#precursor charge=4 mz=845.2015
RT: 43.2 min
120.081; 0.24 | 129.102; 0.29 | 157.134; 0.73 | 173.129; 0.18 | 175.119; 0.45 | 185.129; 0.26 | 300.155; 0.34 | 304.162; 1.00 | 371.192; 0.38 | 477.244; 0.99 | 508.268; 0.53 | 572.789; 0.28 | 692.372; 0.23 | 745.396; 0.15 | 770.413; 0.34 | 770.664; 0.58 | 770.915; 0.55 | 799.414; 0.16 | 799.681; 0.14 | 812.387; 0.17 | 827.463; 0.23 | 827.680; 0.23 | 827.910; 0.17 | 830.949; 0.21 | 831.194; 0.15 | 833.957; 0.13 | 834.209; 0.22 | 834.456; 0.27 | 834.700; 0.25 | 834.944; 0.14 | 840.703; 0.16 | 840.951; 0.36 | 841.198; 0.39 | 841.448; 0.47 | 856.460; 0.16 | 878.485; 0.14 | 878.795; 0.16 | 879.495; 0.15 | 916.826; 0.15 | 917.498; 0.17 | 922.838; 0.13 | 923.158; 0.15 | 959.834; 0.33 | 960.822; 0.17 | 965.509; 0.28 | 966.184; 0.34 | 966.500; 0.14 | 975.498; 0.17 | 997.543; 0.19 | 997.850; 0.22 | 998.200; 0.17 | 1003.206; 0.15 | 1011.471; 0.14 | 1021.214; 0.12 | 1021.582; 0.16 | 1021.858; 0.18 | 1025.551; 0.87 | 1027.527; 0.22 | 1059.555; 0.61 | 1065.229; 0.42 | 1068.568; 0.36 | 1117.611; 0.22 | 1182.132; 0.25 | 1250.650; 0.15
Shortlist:
#1 AIDAIEAEGGRVAAALVLLDREEGGRQAIEER | 90%
Modifications: none | Mass error: +2.1 ppm | Intensity explained: 56% | Measured neutral mass: 3376.777 Da
Peak labels:
157.134 → a2
175.119 → y1
185.129 → b2
300.155 → b3
304.162 → y2
371.192 → b4
477.244 → y12^3
508.268 → y9^2
572.789 → y10^2
770.413 → y29^4
770.664 → y29^4 13C
770.915 → y29^4 13C2
840.703 → parent-H2O^4
840.951 → parent-NH3^4
841.198 → parent-NH3^4 13C
841.448 → parent-NH3^4 13C2
965.509 → y27^3
1003.206 → y28^3
1025.551 → b30^3
1065.229 → y30^3
1068.568 → b31^3
1117.611 → b22^2
1182.132 → b23^2

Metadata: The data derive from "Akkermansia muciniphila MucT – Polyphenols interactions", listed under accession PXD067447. The biological source of the sample is Akkermansia muciniphila ATCC BAA-835. Digestion: trypsin. The fragmentation method was HCD, and the measurements were made on Orbitrap Exploris 480.